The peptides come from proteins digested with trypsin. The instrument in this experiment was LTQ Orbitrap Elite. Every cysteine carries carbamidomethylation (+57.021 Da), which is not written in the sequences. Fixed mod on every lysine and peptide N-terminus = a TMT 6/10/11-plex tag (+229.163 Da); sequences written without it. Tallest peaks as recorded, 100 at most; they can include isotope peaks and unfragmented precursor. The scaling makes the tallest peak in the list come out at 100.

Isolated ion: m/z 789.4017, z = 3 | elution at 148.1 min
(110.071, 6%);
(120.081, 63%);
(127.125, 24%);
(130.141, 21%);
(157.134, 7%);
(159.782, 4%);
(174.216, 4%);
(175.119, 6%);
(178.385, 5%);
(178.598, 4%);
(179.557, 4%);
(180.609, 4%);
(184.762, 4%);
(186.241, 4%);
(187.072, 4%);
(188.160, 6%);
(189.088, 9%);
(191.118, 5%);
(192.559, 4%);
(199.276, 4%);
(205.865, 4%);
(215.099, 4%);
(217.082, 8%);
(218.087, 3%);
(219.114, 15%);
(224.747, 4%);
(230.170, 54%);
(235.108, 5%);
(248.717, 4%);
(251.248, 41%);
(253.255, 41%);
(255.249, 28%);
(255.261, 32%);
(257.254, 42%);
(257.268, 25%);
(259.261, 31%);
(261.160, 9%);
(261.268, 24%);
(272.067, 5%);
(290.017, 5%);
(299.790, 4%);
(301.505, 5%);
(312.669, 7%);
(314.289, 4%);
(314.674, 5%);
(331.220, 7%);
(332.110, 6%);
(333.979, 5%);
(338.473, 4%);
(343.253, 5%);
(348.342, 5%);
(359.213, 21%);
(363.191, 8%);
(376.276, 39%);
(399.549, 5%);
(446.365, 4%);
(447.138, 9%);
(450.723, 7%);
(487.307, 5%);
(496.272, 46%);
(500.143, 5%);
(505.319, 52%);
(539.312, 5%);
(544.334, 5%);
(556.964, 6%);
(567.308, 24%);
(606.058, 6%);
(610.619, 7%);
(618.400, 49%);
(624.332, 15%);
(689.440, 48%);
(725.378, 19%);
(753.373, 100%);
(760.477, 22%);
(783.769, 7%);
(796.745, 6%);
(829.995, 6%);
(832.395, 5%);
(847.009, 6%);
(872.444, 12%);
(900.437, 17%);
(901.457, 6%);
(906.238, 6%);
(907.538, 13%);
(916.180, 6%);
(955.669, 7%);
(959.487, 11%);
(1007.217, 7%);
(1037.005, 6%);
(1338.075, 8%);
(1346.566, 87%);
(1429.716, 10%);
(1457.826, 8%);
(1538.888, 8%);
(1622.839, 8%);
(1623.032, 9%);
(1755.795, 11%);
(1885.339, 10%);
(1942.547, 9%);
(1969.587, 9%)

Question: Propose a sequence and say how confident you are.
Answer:
1. EHAGEFSEDDIFAAIEK [near certain, 99%]

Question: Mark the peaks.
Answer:
- 110.071: imm H
- 120.081: imm F
- 127.125: reporter
- 130.141: reporter
- 187.072: GE internal
- 189.088: SE-CO internal
- 191.118: FA-CO internal
- 217.082: SE internal
- 218.087: SE internal iso1
- 219.114: FA internal
- 230.170: cleaved tag
- 235.108: FS internal
- 261.160: IF internal
- 312.669: b4++
- 331.220: a1
- 332.110: SED internal
- 359.213: b1
- 376.276: y1
- 447.138: SEDD internal
- 450.723: b6++
- 487.307: y2-H2O
- 496.272: b2
- 505.319: y2
- 539.312: a3
- 567.308: b3
- 618.400: y3
- 624.332: b4
- 689.440: y4
- 725.378: a5
- 753.373: b5
- 760.477: y5
- 872.444: a6
- 900.437: b6
- 907.538: y6
- 1346.566: b10